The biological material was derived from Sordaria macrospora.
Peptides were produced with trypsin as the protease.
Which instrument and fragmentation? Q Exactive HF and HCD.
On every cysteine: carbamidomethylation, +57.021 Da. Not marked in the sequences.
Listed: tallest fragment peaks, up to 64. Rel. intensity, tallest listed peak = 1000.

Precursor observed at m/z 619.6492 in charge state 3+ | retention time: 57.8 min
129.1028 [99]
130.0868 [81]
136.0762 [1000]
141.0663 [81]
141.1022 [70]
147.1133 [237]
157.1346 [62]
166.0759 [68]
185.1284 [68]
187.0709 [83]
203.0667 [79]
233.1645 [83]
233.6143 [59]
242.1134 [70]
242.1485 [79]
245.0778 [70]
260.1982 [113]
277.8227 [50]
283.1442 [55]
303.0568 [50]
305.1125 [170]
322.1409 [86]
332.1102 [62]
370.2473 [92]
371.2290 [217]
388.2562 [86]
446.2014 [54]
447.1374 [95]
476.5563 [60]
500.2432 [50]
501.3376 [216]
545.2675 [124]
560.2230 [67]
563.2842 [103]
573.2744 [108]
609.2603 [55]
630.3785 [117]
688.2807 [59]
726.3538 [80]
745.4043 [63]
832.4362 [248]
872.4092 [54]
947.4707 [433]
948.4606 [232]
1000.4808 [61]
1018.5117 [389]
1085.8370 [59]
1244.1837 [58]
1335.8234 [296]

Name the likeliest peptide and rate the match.
FGVTSAYLADSDELQIK
Confidence: high

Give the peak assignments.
{"immonium Y": 136.0762, "y8": 947.4707, "y9": 1018.5117, "y7": 832.4362, "y1": 147.1133, "y3-NH3": 371.2290, "y4": 501.3376, "b6-H2O": 545.2675, "y5": 630.3785, "y2": 260.1982, "b6": 563.2842, "y1-H2O": 129.1028, "int DSDE": 447.1374, "y3-H2O": 370.2473, "y3": 388.2562, "int SAY": 322.1409, "int AD": 187.0709, "y1-NH3": 130.0868, "b7": 726.3538, "int LQ": 242.1485, "int DS": 203.0667, "int DE": 245.0778, "int LA": 185.1284, "y6": 745.4043, "int LA-CO": 157.1346, "int SDE": 332.1102, "y9-H2O": 1000.4808}